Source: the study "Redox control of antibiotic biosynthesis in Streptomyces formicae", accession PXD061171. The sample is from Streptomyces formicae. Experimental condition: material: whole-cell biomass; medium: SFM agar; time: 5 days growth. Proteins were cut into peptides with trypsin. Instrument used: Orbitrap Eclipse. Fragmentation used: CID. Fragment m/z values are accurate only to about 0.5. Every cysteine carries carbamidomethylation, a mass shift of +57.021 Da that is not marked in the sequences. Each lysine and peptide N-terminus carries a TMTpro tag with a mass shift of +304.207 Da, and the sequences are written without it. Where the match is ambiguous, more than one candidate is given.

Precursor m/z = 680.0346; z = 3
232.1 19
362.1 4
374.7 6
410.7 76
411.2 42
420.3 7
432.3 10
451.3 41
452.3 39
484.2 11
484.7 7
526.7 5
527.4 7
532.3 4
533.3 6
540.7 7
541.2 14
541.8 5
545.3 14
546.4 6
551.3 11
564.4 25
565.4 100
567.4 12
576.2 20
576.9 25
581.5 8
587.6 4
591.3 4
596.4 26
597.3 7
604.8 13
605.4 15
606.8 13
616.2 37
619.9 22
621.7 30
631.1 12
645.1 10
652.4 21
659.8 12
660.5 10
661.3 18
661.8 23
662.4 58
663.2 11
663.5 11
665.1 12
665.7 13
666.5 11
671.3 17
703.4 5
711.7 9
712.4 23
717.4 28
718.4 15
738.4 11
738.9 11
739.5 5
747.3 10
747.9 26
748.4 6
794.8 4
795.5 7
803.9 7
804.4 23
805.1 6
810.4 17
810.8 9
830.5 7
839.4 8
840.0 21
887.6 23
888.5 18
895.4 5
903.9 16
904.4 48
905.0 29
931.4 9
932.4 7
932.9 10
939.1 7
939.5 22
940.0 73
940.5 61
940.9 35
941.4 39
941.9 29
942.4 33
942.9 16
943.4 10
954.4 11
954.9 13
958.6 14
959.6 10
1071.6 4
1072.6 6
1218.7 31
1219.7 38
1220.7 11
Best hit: DREDFLAGLTALAEGR
Reliability: secure, 99%
Could also be: none in contention
PTMs: only the fixed ones; Precursor mass error: +0.2 ppm; Bonds covered: 12 of 15; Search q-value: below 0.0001; Protein's organism: Streptomyces formicae; Precursor neutral mass: 2037.082 Da; Residues whose order the peaks leave open: R2-D4, G15-R16
Ions assigned: 232.1 (y2); 432.3 (y4); 545.3 (y5); 616.2 (y6); 717.4 (y7); 887.6 (y9); 958.6 (y10); 1071.6 (y11); 1218.7 (y12); 810.4 (y15^2+); 420.3 (b1); 410.7 (b4^2+); 604.8 (b8^2+); 661.8 (b9^2+); 711.7 (b10^2+); 747.3 (b11^2+); 804.4 (b12^2+); 839.4 (b13^2+); 904.4 (b14^2+); 576.2 (b2 or b7^2+); 546.4 (y5 isotope); 718.4 (y7 isotope); 959.6 (y10 isotope)